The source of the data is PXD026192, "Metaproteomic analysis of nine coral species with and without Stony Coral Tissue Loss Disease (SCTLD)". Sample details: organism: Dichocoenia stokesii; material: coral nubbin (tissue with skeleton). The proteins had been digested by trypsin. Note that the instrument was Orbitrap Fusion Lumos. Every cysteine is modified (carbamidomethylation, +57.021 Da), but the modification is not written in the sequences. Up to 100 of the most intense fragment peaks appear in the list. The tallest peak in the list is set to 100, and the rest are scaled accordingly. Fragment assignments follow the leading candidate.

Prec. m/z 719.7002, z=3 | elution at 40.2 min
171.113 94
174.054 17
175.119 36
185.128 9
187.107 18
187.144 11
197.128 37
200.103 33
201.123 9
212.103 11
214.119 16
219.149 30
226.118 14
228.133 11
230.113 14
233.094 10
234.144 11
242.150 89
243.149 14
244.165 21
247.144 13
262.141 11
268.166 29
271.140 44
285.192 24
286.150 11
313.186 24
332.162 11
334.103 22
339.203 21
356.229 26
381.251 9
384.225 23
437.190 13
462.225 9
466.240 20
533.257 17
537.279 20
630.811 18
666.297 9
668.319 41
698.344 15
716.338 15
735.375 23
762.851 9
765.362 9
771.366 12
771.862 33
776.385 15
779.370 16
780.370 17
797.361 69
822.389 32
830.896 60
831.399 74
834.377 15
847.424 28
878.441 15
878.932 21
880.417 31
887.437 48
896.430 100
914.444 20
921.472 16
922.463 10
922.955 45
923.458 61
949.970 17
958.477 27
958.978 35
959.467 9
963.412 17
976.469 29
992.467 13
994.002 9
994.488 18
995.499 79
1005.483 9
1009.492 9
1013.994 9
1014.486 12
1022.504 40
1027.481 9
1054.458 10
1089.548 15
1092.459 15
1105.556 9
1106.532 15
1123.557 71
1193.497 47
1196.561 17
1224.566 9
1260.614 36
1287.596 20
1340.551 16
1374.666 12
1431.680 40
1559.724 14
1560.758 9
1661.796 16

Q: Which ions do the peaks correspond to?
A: y1 (175.12), y3 (466.24), y4 (537.28), y5 (668.32), y6 (797.36), y7 (896.43), y8 (995.50), y9 (1123.56), y10 (1260.61), y10++ (630.81), y11 (1374.67), y12 (1431.68), y12++ (716.34), y13 (1559.72), y13++ (780.37), y14++ (830.90), y15++ (887.44), y16++ (922.96), y17++ (958.48), y18++ (994.00), y19++ (1022.50), b2 (171.11), b3 (242.15), b4 (313.19), b5 (384.23), y2-NH3 (286.15), y9-H2O (1105.56), y9-NH3 (1106.53), y13-H2O++ (771.37), y13-NH3++ (771.86), y14-NH3++ (822.39), y15-H2O++ (878.44), y15-NH3++ (878.93), y16-NH3++ (914.44), y17-NH3++ (949.97), y19-NH3++ (1013.99), a4 (285.19), a5 (356.23), int(AL) (185.13), int(GAA) (200.10), int(TQ-H2O) (212.10), int(AAA) (214.12), int(QV) (228.13), int(TQ) (230.11), int(GAAA) (271.14), int(QGNH) (437.19), y14++ 13C (831.40), y16++ 13C (923.46), y17++ 13C (958.98)

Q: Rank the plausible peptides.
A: LGAAALTQGNHQVVEMAYQR (prob. 99%)

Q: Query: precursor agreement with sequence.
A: The calculated m/z comes out at 719.7005, for an error of -0.4 ppm.

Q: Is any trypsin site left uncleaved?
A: Zero missed sites.

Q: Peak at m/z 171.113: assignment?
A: Assignment for m/z 171.113: b2, i.e. the first 2 residues (LG), charge 1+.